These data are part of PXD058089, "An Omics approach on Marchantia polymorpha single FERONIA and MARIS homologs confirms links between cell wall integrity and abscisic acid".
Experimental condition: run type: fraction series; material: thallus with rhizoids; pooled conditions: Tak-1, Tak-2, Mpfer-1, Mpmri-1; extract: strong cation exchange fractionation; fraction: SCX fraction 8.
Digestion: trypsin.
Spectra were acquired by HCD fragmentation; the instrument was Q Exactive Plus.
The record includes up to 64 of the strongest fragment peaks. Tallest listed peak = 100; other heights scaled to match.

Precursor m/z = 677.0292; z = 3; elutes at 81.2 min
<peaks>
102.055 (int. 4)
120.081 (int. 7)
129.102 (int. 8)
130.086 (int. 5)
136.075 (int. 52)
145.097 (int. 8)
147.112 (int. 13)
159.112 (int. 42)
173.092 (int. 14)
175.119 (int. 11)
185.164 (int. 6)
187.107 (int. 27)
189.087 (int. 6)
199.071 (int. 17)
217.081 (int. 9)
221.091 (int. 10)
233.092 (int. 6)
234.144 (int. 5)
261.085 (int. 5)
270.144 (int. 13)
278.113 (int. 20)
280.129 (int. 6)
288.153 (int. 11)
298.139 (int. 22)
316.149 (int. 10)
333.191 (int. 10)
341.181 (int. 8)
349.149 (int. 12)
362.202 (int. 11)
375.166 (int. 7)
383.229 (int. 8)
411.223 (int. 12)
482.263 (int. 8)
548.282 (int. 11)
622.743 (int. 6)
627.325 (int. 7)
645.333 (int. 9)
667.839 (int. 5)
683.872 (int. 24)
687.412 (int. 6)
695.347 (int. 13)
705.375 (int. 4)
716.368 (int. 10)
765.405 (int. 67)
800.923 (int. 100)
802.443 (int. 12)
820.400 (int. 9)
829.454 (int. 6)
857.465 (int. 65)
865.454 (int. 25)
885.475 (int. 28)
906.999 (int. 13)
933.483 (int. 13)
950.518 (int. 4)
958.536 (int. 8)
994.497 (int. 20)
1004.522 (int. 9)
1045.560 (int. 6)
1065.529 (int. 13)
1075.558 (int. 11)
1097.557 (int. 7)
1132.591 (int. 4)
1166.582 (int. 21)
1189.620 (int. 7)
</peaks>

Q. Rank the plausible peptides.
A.
1. ESVLAYLRPDPTQAEAIR (0.99)

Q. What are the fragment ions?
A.
175.12 → y1
885.48 → y8
1097.56 → y10
683.87 → y12 2+
765.41 → y13 2+
800.92 → y14 2+
857.47 → y15 2+
907.00 → y16 2+
950.52 → y17 2+
217.08 → b2
316.15 → b3
199.07 → b2-H2O
298.14 → b3-H2O
411.22 → b4-H2O
482.26 → b5-H2O
102.06 → a1
189.09 → a2
288.15 → a3
136.08 → immonium Y
Likely also present: SVTAEGLFWGASK, charge 2, m/z 676.85; its peaks: y1 147.11, b2 187.11, y2 234.14, y4 362.20, y5 548.28, y6 695.35, y8 865.45, y9 994.50, y10 1065.53, y11 1166.58